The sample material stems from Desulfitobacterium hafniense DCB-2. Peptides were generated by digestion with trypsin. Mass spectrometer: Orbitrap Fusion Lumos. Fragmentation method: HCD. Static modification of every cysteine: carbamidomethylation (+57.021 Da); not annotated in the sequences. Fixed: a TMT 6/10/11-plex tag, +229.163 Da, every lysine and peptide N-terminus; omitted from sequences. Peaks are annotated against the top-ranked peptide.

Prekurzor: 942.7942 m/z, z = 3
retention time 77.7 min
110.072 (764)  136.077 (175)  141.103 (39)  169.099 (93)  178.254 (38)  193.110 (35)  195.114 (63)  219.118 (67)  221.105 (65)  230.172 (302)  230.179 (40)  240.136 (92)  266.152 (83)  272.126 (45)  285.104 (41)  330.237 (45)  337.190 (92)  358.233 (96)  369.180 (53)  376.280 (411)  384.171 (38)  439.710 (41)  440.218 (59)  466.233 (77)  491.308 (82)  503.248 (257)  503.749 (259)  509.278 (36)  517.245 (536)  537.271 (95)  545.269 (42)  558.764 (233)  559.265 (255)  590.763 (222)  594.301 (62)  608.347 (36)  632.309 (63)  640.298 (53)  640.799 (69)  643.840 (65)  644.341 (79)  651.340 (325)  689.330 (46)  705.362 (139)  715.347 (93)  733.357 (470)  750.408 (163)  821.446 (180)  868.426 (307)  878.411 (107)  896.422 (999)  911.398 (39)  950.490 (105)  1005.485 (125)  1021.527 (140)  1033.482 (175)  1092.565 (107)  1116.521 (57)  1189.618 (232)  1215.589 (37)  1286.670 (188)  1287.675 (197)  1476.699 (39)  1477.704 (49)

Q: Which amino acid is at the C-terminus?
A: Lysine, written K.

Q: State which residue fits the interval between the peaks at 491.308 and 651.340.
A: It works out to 160.032, which fits cysteine (C) with carbamidomethylation (residue mass 160.031).

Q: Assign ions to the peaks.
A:
b6+	896.422
imm(H)	110.072
b7++	517.245
b5+	733.357
y1+	376.280
y3+	651.340
a6+	868.426
intact tag	230.172
y9+	1189.618
b8++	590.763
y10+ M+1	1287.675
y10+	1286.670
y5+	821.446
b7+	1033.482
imm(Y)	136.077
y4+	750.408
y7+	1021.527
a5+	705.362
a7+	1005.485
y8+	1092.565
b6-H2O+	878.411
y6+	950.490
b1+	358.233
PPAAEA internal	537.271
PA internal	169.099
b5-H2O+	715.347
PAA internal	240.136
PPAA internal	337.190
PPA internal	266.152
y2+	491.308
y10++ M+1	644.341
PPAAE internal	466.233
b9++ M+1	640.799
y10++	643.840
b4+	632.309
PP internal	195.114
PAAEA internal	440.218
b8-CH4SO+	1116.521
PAAE internal	369.180
b9++	640.298
b11-CH4SO+ M+1	1477.704
AAE internal	272.126
a1+	330.237
HM(+15.99) internal	285.104
PA-CO internal	141.103
b11-CH4SO+	1476.699
HM(+15.99)V internal	384.171
b9-CH4SO+	1215.589

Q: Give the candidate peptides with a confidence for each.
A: {"QCGGTYHM(+15.99)VFNPPAAEAVCDK": 0.99}